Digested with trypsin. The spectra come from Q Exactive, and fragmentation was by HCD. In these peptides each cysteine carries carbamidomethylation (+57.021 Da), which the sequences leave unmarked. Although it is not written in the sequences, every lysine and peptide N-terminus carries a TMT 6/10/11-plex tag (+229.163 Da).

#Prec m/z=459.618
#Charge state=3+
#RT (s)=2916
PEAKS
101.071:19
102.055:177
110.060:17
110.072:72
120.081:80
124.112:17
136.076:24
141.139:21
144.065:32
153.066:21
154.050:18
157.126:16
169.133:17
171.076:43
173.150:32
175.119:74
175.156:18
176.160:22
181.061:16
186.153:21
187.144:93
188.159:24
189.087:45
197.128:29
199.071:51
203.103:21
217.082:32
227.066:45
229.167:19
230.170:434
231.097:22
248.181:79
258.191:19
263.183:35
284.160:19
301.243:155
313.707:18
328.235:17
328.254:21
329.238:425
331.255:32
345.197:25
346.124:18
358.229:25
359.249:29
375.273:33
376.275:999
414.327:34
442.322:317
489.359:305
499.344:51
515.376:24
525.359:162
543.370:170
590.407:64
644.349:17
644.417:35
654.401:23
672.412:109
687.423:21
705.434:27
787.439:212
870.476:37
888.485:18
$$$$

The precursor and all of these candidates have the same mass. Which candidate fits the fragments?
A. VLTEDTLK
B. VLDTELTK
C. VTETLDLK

A, i.e. VLTEDTLK. Counting the matched b and y ions gives 10 for A, 5 for B and 4 for C.

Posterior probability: 0.99
Interpreted peaks: imm(E) 102.06, int(DT-CO) 189.09, int(DT-H2O) 199.07, int(TE-CO) 203.10, int(DT) 217.08, whole tag 230.17, int(TE) 231.10, a1 301.24, b1 329.24, int(TED) 346.12, y1-NH3 359.25, y1 376.28, a2 414.33, b2 442.32, y2 489.36, a3 515.38, b3-H2O 525.36, b3 543.37, y3 590.41, a4 644.42, b4-H2O 654.40, b4 672.41, y4-H2O 687.42, y4 705.43, b5 787.44, b6-H2O 870.48, b6 888.49